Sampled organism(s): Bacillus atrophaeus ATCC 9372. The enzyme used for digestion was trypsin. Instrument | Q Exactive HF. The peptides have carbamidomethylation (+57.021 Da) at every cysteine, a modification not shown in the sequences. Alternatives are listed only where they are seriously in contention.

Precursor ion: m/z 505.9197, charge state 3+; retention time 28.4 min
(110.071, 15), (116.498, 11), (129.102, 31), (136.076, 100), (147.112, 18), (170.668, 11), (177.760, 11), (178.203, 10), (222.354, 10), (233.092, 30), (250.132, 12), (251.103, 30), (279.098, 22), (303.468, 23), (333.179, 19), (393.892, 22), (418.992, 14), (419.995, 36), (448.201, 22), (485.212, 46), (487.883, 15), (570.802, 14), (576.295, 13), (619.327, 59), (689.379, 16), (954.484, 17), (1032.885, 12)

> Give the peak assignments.
| m/z | ion |
|---|---|
| 147.112 | y1 |
| 333.179 | y3 |
| 448.201 | y4 |
| 576.295 | y5 |
| 689.379 | y6 |
| 570.802 | y10++ |
| 619.327 | y11++ |
| 279.098 | b2 |
| 129.102 | y1-H2O |
| 251.103 | a2 |
| 110.071 | imm(H) |
| 136.076 | imm(Y) |

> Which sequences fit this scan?
1) YDPSVHQLKDGEK: 99%

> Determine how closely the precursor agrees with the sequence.
The theoretical value, m/z 505.9195, yields a relative error of +0.5 ppm.

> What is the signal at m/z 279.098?
The annotation at m/z 279.098 is b2, which stands for the first 2 residues (YD), charge 1+.

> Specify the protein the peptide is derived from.
Oligopeptide ABC transporter ATP-binding protein (BATR1942_03370, A0ABN3Z9S8), residues 270 to 282.